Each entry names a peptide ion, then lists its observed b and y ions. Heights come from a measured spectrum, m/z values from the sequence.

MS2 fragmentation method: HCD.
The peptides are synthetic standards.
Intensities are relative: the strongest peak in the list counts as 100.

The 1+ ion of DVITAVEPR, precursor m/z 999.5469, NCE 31
175.119 10.00 (y1),
215.103 4.00 (b2),
272.172 100.00 (y2),
328.187 6.00 (b3),
401.214 6.00 (y3),
429.234 7.00 (b4),
500.271 17.00 (b5),
599.340 9.00 (b6),
884.520 36.01 (y8)

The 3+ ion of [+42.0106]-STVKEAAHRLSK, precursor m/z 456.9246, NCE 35
147.113 27.00 (y1),
231.098 6.00 (b2),
234.145 12.00 (y2),
320.698 15.00 (y5^2),
356.217 10.00 (y6^2),
391.735 13.00 (y7^2),
456.257 48.00 (y8^2),
458.261 9.00 (b4),
503.330 16.00 (y4),
520.304 100.00 (y9^2),
569.838 21.00 (y10^2),
620.362 23.00 (y11^2),
640.389 41.99 (y5),
711.426 32.01 (y6),
782.463 49.00 (y7),
911.506 50.98 (y8)

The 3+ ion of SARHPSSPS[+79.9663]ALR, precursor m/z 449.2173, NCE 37
158.092 7.00 (b3^2),
159.076 5.00 (b2),
175.119 38.99 (y1),
226.622 13.00 (b4^2),
275.148 5.00 (b5^2),
288.203 6.00 (y2),
312.149 11.00 (y5^2),
315.178 83.98 (b3),
318.664 13.00 (b6^2),
359.240 14.00 (y3),
452.236 100.00 (b4),
526.238 2.00 (y4),
636.321 2.00 (b6),
723.353 3.00 (b7)

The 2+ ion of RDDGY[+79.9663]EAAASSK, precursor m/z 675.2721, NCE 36
147.113 58.01 (y1),
234.145 85.99 (y2),
272.135 43.99 (b2),
321.177 81.98 (y3),
387.162 54.98 (b3),
392.214 50.00 (y4),
408.632 7.00 (b6^2),
444.150 29.00 (b7^2),
463.251 18.01 (y5),
479.669 5.00 (b8^2),
534.288 6.00 (y6),
687.213 15.00 (b5),
816.256 72.02 (b6),
887.293 100.00 (b7),
958.330 99.02 (b8),
963.382 18.99 (y9),
1029.367 64.99 (b9),
1078.409 6.00 (y10),
1116.399 17.00 (b10),
1203.431 6.00 (b11)

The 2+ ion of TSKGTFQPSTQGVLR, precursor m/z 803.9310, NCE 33
175.119 9.00 (y1),
189.087 2.00 (b2),
288.203 2.00 (y2),
317.182 3.00 (b3),
374.203 6.00 (b4),
444.293 3.00 (y4),
475.251 5.00 (b5),
572.352 3.00 (y5),
622.320 4.00 (b6),
673.399 2.00 (y6),
709.891 24.00 (y13^2),
750.378 7.00 (b7),
753.407 4.00 (y14^2),
760.431 5.00 (y7),
857.484 100.00 (y8),
985.543 24.00 (y9),
1132.611 24.00 (y10),
1233.659 9.00 (y11),
1290.680 34.01 (y12),
1418.775 3.00 (y13)

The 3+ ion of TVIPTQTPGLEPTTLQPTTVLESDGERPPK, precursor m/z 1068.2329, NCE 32
171.113 15.10 (y3^2),
201.123 100.00 (b2),
244.166 3.78 (y2),
314.207 15.10 (b3),
341.218 26.42 (y3),
497.319 11.32 (y4),
564.288 7.55 (y10^2),
683.383 71.68 (y6),
741.414 9.44 (b7),
763.396 33.96 (y14^2),
798.410 15.10 (y7),
827.426 5.66 (y15^2),
885.442 33.96 (y8),
1014.485 28.30 (y9),
1033.542 43.41 (y19^2),
1098.063 5.66 (y20^2),
1127.569 39.62 (y10),
1137.615 5.66 (b11),
1183.116 5.66 (y22^2),
1226.638 15.10 (y11),
1231.642 77.34 (y23^2),
1282.166 15.10 (y24^2),
1327.685 9.44 (y12),
1428.733 7.55 (y13),
1436.763 9.44 (b14),
1525.786 86.82 (y14),
1528.793 7.55 (b29^2),
1653.844 16.98 (y15)

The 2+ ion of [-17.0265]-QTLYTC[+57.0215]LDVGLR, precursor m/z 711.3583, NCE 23
175.119 13.00 (y1),
288.203 6.00 (y2),
326.171 13.00 (b3),
345.224 47.00 (y3),
416.721 4.00 (y7^2),
444.293 16.00 (y4),
467.245 14.00 (y8^2),
489.234 28.00 (b4),
548.776 30.00 (y9^2),
559.320 38.99 (y5),
590.282 35.01 (b5),
605.318 5.00 (y10^2),
672.404 35.01 (y6),
750.313 6.00 (b6),
832.435 73.00 (y7),
863.397 4.00 (b7),
933.482 100.00 (y8),
978.424 7.00 (b8),
1096.546 11.00 (y9),
1134.514 4.00 (b10)